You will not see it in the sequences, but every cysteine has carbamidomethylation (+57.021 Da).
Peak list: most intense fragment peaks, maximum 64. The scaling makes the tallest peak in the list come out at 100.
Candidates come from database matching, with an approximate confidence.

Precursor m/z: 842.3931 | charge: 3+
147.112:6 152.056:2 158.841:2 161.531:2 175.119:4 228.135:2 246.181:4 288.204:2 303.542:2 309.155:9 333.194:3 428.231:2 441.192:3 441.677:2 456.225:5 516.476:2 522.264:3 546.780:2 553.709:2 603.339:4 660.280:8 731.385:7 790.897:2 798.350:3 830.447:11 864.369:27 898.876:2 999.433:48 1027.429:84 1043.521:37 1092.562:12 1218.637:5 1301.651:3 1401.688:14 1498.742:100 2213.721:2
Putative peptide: REMQDFGYPPNFPEDVVEEVK
Conf.: probable, 90%
Calculated monoisotopic mass: 2524.1580 Da | Intensity explained: 81% | Cleavages seen: 8 of 20 | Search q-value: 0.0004 | Taxon: Caenorhabditis elegans
Ion assignments: 147.112 -> y1, 246.181 -> y2, 309.155 -> int PPN, 456.225 -> int PPNF, 522.264 -> y9(2+), 603.339 -> y5, 660.280 -> b5, 864.369 -> b7, 999.433 -> a8, 1027.429 -> b8, 1043.521 -> y9, 1401.688 -> y12, 1498.742 -> y13

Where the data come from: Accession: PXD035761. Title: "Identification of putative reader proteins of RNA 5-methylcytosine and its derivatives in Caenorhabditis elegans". The sample analysed here came from Caenorhabditis elegans. The sample: material: whole worm lysate, RNA bait pulldown; time: gravid adult; medium: NGM plates with E. coli HB101. enzyme=trypsin. The instrument was Q Exactive. Note that fragments of known charge are reported as if singly charged.